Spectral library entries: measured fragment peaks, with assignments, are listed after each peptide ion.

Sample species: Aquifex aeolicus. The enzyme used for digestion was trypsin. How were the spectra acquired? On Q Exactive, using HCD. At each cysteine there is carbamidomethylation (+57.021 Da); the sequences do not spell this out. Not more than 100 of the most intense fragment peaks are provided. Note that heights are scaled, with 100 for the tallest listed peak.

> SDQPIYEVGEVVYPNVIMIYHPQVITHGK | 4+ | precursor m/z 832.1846
156.077 = 34
159.092 = 80
183.149 = 13
185.165 = 9
187.071 = 11
201.123 = 8
203.066 = 13 = b2+
204.134 = 9 = y2+
211.143 = 9
212.103 = 31
227.115 = 16
228.134 = 13
244.089 = 15
274.119 = 9
286.140 = 19 = int(EVG)
293.113 = 9
311.171 = 39 = int(PNV)
328.160 = 21
331.124 = 21 = b3+
341.192 = 11 = y3+
342.178 = 8
424.256 = 14 = int(PNVI)
442.246 = 11 = y4+
458.196 = 8
475.226 = 16
503.250 = 20 = int(PIYE)
541.260 = 12 = b5+
555.301 = 14
562.261 = 28
602.322 = 14 = int(PIYEV)
616.343 = 22 = y16+++
616.671 = 30
633.297 = 28
654.300 = 11
655.319 = 12
668.383 = 9 = int(PNVIMI)
670.694 = 11 = y17+++
671.027 = 17 = y17+++ iso1
704.333 = 33 = b6+
712.379 = 24 = y12++
713.372 = 15
742.365 = 11
755.378 = 15
768.921 = 32 = y13++
784.393 = 13
788.384 = 13
805.378 = 8
818.461 = 17 = y14++
819.358 = 55
853.439 = 13
853.938 = 16
855.434 = 38
875.478 = 17 = y15++
879.506 = 51 = y8+
887.448 = 17
891.442 = 12
896.461 = 8
902.449 = 10
910.950 = 51
911.453 = 65
918.437 = 17
924.002 = 100 = y16++
932.437 = 14 = b8+
960.488 = 24
960.988 = 35
968.505 = 12
969.496 = 8
975.451 = 48
986.517 = 9
989.457 = 8 = b9+
1005.533 = 37 = y17++
1016.566 = 22 = y9+
1024.514 = 13
1055.061 = 15 = y18++
1073.526 = 11
1082.029 = 44
1107.512 = 9
1108.505 = 11
1118.501 = 21 = b10+
1124.575 = 17
1139.555 = 15
1146.591 = 8
1161.547 = 10
1179.628 = 30 = y10+
1181.609 = 9
1203.586 = 9
1204.072 = 15
1217.568 = 19 = b11+
1223.643 = 26
1276.562 = 9
1292.714 = 14 = y11+
1308.635 = 9
1309.623 = 11
1316.651 = 11 = b12+
1346.687 = 10
1423.745 = 21 = y12+
1509.751 = 13
1510.757 = 14
1536.822 = 9 = y13+
1537.844 = 11
Confidence in the match: good

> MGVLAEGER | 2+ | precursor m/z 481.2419
157.097 = 4 = int(GV)
157.133 = 6 = int(LA-CO)
159.077 = 3
161.074 = 7 = a2+
166.087 = 4
171.112 = 3
175.119 = 15 = y1+
182.081 = 4
183.112 = 2
185.128 = 5 = int(LA)
185.165 = 8 = int(VL-CO)
187.107 = 3
189.069 = 56 = b2+
201.124 = 9
202.080 = 3
204.135 = 3
207.112 = 5
213.160 = 4 = int(VL)
215.139 = 8
223.155 = 4
228.135 = 3
229.119 = 4
235.108 = 4
244.166 = 3
246.145 = 3
251.151 = 4
258.145 = 3
260.142 = 7 = a3+
260.198 = 2
270.181 = 4 = int(GVL)
282.154 = 2
288.137 = 38 = b3+
300.155 = 3
344.154 = 3 = y3-NH3+
350.134 = 4
355.162 = 3
361.184 = 22 = y3+
364.103 = 2
373.227 = 4
375.228 = 2
463.227 = 3
473.234 = 3
490.226 = 23 = y4+
502.331 = 3
513.140 = 2
523.269 = 3
561.262 = 84 = y5+
589.350 = 3
656.333 = 4 = y6-H2O+
674.346 = 100 = y6+
684.322 = 3
732.422 = 3
760.423 = 3
773.413 = 15 = y7+
830.438 = 69 = y8+
832.420 = 4
859.426 = 3
Confidence in the match: firm

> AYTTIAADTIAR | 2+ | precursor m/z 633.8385
159.091 = 11
169.060 = 6
169.132 = 6
175.118 = 17 = y1+
185.092 = 9
185.128 = 6
186.088 = 6
187.070 = 12
187.086 = 7
187.144 = 10
188.070 = 20
197.129 = 37
200.138 = 6
201.123 = 12
205.097 = 48
207.113 = 41 = a2+
215.139 = 65
223.155 = 10
225.123 = 30
226.123 = 5
228.134 = 6
228.762 = 5
235.108 = 22 = b2+
243.134 = 28
245.128 = 9
251.150 = 8
254.150 = 5
258.146 = 10
262.119 = 17
276.155 = 7
298.175 = 9
300.158 = 5
303.173 = 5
310.182 = 6
318.144 = 10 = b3-H2O+
327.202 = 7
331.209 = 6
336.154 = 8 = b3+
354.165 = 14
359.157 = 12 = int(AADT)
372.176 = 7
373.150 = 15
391.164 = 6
401.183 = 21
419.192 = 18 = b4-H2O+
460.288 = 17 = y4+
487.255 = 6
522.301 = 9
527.737 = 7
538.253 = 11
575.315 = 11 = y5+
588.748 = 6
616.330 = 7
637.319 = 11
646.351 = 30 = y6+
647.362 = 7
657.296 = 8
717.387 = 100 = y7+
785.344 = 7
789.459 = 7
822.405 = 10
823.401 = 16
830.476 = 41 = y8+
893.438 = 18
931.519 = 26 = y9+
1012.476 = 17
1013.496 = 7
1023.471 = 14
1032.572 = 21 = y10+
Confidence in the match: firm

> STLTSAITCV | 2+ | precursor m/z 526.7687
153.066 = 7
157.133 = 2 = int(AI-CO)
161.092 = 22 = a2+
171.076 = 15 = b2-H2O+
175.119 = 4
185.127 = 3 = int(AI)
187.107 = 2
187.144 = 8 = int(TL-CO)
189.087 = 33 = b2+
197.128 = 7 = int(TL-H2O)
201.123 = 4
215.085 = 14
215.139 = 23 = int(TL)
216.069 = 5
219.148 = 3
227.048 = 9
230.077 = 3
232.111 = 11
233.094 = 2
234.090 = 11 = int(TC-CO)
240.134 = 2
242.113 = 10
244.074 = 2 = int(TC-H2O)
256.164 = 2
260.103 = 21
261.089 = 17
262.085 = 67 = int(TC)
266.149 = 5
268.166 = 3 = int(AIT-H2O)
270.145 = 3
272.160 = 7 = int(SAI)
278.117 = 100 = y2+
284.160 = 38 = b3-H2O+
286.176 = 4 = int(AIT)
298.176 = 4 = int(TLT-H2O)
302.171 = 8 = b3+
311.135 = 3
316.186 = 3 = int(TLT)
318.113 = 3
327.201 = 2
329.146 = 4
337.188 = 4
343.161 = 3
345.212 = 5
355.197 = 21
357.160 = 5 = int(ITC-H2O)
361.156 = 3 = y3-H2O+
367.198 = 5
370.203 = 3
373.207 = 22 = int(LTSA)
375.170 = 3 = int(ITC)
379.164 = 48 = y3+
379.207 = 4
385.208 = 12 = b4-H2O+
394.172 = 4
403.218 = 15 = b4+
406.207 = 2
412.185 = 4
414.234 = 3
424.219 = 7
429.234 = 3
430.193 = 5
436.219 = 4
438.234 = 9
442.229 = 6
454.228 = 10
456.245 = 13
458.298 = 3
468.283 = 3
472.238 = 9 = b5-H2O+
474.246 = 8
486.293 = 5
490.245 = 4 = b5+
492.250 = 4 = y4+
497.274 = 3
498.257 = 3
499.252 = 2
507.255 = 12
508.245 = 6
515.286 = 2
533.299 = 3
543.276 = 32 = b6-H2O+
561.287 = 20 = b6+
562.299 = 5
569.328 = 8
587.341 = 4
608.308 = 2
616.279 = 3
620.344 = 2
626.313 = 5
638.351 = 11
644.326 = 4
656.358 = 12 = b7-H2O+
674.368 = 6 = b7+
721.388 = 4
729.365 = 2
739.396 = 6
757.407 = 6 = b8-H2O+
817.373 = 3
822.427 = 3
Confidence in the match: firm